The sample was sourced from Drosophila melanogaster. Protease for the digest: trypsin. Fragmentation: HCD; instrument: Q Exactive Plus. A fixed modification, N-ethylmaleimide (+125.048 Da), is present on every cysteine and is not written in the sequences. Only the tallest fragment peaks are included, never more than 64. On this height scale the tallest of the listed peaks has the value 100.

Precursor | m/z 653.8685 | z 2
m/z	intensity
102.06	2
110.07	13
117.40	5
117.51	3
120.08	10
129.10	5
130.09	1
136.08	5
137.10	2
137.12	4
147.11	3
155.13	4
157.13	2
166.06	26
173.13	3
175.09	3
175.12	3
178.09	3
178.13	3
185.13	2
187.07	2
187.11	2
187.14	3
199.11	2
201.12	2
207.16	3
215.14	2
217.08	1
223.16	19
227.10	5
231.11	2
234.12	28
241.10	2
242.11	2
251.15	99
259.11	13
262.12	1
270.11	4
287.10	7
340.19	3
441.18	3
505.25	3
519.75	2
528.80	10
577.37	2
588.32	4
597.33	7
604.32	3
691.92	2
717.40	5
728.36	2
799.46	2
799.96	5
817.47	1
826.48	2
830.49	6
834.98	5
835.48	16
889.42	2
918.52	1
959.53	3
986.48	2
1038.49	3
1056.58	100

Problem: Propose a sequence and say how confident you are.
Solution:
1) LHPQ[+0.9840]IIVSGWR, 99%

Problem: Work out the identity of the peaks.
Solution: 175.12 y1 +R; 505.25 y4 +SGW; 604.32 y5 +V; 717.40 y6 +I; 830.49 y7 +I; 959.53 y8 +Q[+0.9840]; 1056.58 y9 +P; 528.80 y9²⁺; 597.33 y10²⁺ +H; 251.15 b2 +LH; 588.32 y10-H2O²⁺; 223.16 a2; 187.11 int VS; 199.11 int PQ[+0.9840]-CO; 227.10 int PQ[+0.9840]; 340.19 int PQ[+0.9840]I; 110.07 Imm-H

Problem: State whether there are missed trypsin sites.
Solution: No site was missed.

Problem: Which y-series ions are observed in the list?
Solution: y1, y4, y5, y6, y7, y8, y9 and y10.

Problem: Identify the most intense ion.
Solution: The ion y9 gives the peak at m/z 1056.58; it corresponds to the last 9 residues (PQIIVSGWR), charge 1+.